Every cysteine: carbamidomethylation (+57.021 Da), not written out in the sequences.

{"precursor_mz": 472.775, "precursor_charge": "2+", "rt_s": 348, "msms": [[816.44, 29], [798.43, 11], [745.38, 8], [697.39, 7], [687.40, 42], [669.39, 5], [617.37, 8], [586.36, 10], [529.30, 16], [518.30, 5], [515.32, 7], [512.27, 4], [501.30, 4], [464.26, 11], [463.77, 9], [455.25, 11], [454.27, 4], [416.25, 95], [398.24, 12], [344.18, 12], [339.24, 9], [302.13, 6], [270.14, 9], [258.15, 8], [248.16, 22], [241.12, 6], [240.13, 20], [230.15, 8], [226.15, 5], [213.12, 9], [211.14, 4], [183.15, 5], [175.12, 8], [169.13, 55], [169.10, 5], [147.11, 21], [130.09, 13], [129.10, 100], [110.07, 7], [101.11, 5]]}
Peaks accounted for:
147.11  y1 +K
248.16  y2 +T
416.25  y4 +PA
515.32  y5 +V
586.36  y6 +A
687.40  y7 +T
816.44  y8 +E
258.15  b2 +KE
529.30  b5 +TAV
697.39  b7 +PA
798.43  b8 +T
129.10  y1-H2O
130.09  y1-NH3
398.24  y4-H2O
669.39  y7-H2O
240.13  b2-H2O
241.12  b2-NH3
512.27  b5-NH3
101.11  a1
230.15  a2
501.30  a5
463.77  parent-H2O^2
464.26  parent-NH3^2
169.10  internal PA
270.14  internal PAT
302.13  internal ETA
Best hit: KETAVPATK
ID confidence: 99%
PTMs: none
Monoisotopic mass: 943.5338 Da
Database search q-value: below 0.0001
Taxon: Homo sapiens
Observed mass: 943.535 Da

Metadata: Sample origin: Homo sapiens. Deep label-free proteomics of cardiac biopsies taken during mitral valve surgery from patients with mitral valve regurgitation and dilated left atrium but no atrial fibrillation, comparing right atrium, left atrium and left ventricle. These runs cover only right atrial biopsies from three individuals, each pre-fractionated into 12 high-pH fractions. Enzyme: trypsin. Peptides were fragmented with HCD and the spectra were recorded on Q Exactive.